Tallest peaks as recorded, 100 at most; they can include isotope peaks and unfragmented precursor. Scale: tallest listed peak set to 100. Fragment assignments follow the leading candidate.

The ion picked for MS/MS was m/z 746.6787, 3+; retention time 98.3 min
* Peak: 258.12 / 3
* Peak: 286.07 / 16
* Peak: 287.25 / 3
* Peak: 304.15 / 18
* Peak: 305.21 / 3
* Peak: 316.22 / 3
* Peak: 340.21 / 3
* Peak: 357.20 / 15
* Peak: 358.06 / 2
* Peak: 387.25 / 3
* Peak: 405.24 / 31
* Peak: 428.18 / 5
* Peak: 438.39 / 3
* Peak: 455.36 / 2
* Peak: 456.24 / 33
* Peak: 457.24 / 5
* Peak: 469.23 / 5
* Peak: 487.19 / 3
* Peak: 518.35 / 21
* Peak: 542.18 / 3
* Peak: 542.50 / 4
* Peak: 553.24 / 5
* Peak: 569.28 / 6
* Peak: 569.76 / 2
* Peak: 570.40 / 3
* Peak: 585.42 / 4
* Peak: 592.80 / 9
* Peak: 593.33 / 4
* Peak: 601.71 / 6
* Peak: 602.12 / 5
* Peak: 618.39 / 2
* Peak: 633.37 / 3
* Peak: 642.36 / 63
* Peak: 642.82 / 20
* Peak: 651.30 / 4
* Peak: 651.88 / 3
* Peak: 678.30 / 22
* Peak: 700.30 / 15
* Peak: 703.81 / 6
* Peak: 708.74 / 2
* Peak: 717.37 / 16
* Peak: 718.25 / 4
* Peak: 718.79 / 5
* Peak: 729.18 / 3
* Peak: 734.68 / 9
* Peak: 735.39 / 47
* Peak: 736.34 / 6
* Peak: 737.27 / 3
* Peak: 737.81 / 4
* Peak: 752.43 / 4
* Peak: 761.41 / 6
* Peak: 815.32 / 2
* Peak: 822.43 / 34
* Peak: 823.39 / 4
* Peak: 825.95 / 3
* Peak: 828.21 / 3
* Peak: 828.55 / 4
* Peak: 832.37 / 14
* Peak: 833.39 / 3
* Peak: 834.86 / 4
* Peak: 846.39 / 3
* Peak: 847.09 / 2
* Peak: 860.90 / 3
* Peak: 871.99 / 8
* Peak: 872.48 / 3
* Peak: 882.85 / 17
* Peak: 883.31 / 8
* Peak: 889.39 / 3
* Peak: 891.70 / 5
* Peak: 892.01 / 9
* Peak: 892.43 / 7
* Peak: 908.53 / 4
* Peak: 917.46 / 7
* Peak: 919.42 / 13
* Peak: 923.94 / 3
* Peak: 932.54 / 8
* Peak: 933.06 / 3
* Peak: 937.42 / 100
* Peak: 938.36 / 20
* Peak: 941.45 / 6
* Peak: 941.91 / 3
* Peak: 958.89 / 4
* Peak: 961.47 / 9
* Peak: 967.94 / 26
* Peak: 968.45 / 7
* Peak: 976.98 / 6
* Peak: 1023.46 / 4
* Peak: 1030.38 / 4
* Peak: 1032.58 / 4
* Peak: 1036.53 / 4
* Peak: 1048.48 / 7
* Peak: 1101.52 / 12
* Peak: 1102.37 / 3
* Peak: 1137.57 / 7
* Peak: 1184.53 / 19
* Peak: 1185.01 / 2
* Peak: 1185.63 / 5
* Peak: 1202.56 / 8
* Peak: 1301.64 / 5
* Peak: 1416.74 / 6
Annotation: 304.15 y2+; 405.24 y3+; 518.35 y4+; 678.30 y5+; 735.39 y6+; 822.43 y7+; 937.42 y8+; 1036.53 y9+; 1137.57 y10+; 569.28 y10++; 703.81 y13++; 761.41 y14++; 834.86 y15++; 892.01 y16++; 941.45 y17++; 976.98 y18++; 357.20 b4+; 456.24 b5+; 717.37 b7+; 832.37 b8+; 1101.52 b11+; 1202.56 b12+; 1301.64 b13+; 651.30 b13++; 1416.74 b14+; 860.90 b17++; 917.46 b18++; 387.25 y3-H2O+; 919.42 y8-H2O+; 882.85 y16-H2O++; 932.54 y17-H2O++; 553.24 b6-NH3+; 1184.53 b12-H2O+; 592.80 b12-H2O++; 642.36 b13-H2O++; 258.12 a3+; 286.07 b3+ or y2-H2O+; 967.94 b19++ or y18-H2O++; 358.06 b4+ 13C; 457.24 b5+ 13C; 718.25 b7+ 13C; 736.34 y6+ 13C; 823.39 y7+ 13C; 833.39 b8+ 13C; 938.36 y8+ 13C; 1102.37 b11+ 13C
Shortlist:
1) DGLAVNFDPTATVDSGC(cam)ITER	99%
Modified residues: carbamidomethylation on C17 | Monoisotopic mass: 2237.0270 Da | Precursor error: -5.7 ppm | Source protein: Uncharacterized protein (AB1Y20_020110, A0AB34JU89) | Residues: 395-415 | Precursor neutral mass: 2237.014 Da | Residues whose order the peaks leave open: D1-L3, P9-A11, E20-R21

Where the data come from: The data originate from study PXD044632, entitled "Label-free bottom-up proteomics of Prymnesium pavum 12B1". Sample origin: Prymnesium parvum. Conditions of this sample: strain: 12B1; material: lyophilized cell pellet; extract: tryptic peptides (urea/SDS lysate). Cleavage enzyme: trypsin. Spectra were recorded on Orbitrap Fusion using CID fragmentation. The fragment scans are low resolution (about ±0.5 m/z).